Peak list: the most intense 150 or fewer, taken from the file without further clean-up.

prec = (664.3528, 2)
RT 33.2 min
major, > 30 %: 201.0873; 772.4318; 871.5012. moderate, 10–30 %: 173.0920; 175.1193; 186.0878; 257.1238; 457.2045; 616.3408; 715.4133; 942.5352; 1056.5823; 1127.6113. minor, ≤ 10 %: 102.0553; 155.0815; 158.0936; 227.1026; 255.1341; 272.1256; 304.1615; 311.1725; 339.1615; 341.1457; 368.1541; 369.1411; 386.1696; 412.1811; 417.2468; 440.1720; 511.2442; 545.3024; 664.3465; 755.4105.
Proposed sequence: AEANAVGVAQIER
How sure: 75%
Lower-ranked matches: AEANAVGVAQLER (25%)
Ions assigned, assuming the first: Imm-E at 102.0553 | y1-NH3 at 158.0936 | a2 at 173.0920 | y1 at 175.1193 | int(AN) at 186.0878 | b2 at 201.0873 | int(ANA) at 257.1238 | b3 at 272.1256 | y2 at 304.1615 | b4-H2O at 368.1541 | b4-NH3 at 369.1411 | b4 at 386.1696 | y3 at 417.2468 | b5 at 457.2045 | y4 at 545.3024 | y5 at 616.3408 | y6 at 715.4133 | y7-NH3 at 755.4105 | y7 at 772.4318 | y8 at 871.5012 | y9 at 942.5352 | y10 at 1056.5823 | y11 at 1127.6113

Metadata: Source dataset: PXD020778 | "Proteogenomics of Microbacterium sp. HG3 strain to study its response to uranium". The sample was sourced from Microbacterium sp. The sample: strain: HG3. Digestion was done with trypsin. Recorded on Q Exactive HF.